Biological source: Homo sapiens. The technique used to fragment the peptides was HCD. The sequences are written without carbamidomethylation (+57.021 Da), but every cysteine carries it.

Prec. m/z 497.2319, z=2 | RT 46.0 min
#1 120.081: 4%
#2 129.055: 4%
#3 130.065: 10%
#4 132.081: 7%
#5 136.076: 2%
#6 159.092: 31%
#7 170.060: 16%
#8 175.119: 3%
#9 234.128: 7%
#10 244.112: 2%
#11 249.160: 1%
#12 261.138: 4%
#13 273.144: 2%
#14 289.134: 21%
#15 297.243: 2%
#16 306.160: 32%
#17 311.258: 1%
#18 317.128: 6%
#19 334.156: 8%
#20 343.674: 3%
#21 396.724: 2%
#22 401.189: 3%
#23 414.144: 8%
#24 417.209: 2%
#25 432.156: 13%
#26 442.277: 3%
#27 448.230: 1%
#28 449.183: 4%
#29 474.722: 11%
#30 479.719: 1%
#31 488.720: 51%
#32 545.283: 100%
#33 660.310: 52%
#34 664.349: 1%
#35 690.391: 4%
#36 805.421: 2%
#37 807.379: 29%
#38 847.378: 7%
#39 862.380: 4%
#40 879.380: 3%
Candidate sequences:
1. WFDPSWR (99%)
Modified residues: none
Chemical formula: C49H60N12O11
Backbone bonds with an ion: 5 of 6
Precursor neutral mass: 992.449 Da
Fragment matches:
#1 120.081: 4% "F immonium"
#2 129.055: 4% "n/a"
#3 130.065: 10% "n/a"
#4 132.081: 7% "n/a"
#5 136.076: 2% "n/a"
#6 159.092: 31% "W immonium"
#7 170.060: 16% "n/a"
#8 175.119: 3% "y1"
#9 234.128: 7% "n/a"
#10 244.112: 2% "n/a"
#11 249.160: 1% "n/a"
#12 261.138: 4% "n/a"
#13 273.144: 2% "y4 2+"
#14 289.134: 21% "n/a"
#15 297.243: 2% "n/a"
#16 306.160: 32% "a2"
#17 311.258: 1% "n/a"
#18 317.128: 6% "n/a"
#19 334.156: 8% "b2"
#20 343.674: 3% "n/a"
#21 396.724: 2% "n/a"
#22 401.189: 3% "n/a"
#23 414.144: 8% "n/a"
#24 417.209: 2% "n/a"
#25 432.156: 13% "n/a"
#26 442.277: 3% "n/a"
#27 448.230: 1% "y3"
#28 449.183: 4% "b3"
#29 474.722: 11% "n/a"
#30 479.719: 1% "n/a"
#31 488.720: 51% "precursor-NH3 2+"
#32 545.283: 100% "y4"
#33 660.310: 52% "y5"
#34 664.349: 1% "n/a"
#35 690.391: 4% "n/a"
#36 805.421: 2% "n/a"
#37 807.379: 29% "y6"
#38 847.378: 7% "n/a"
#39 862.380: 4% "n/a"
#40 879.380: 3% "n/a"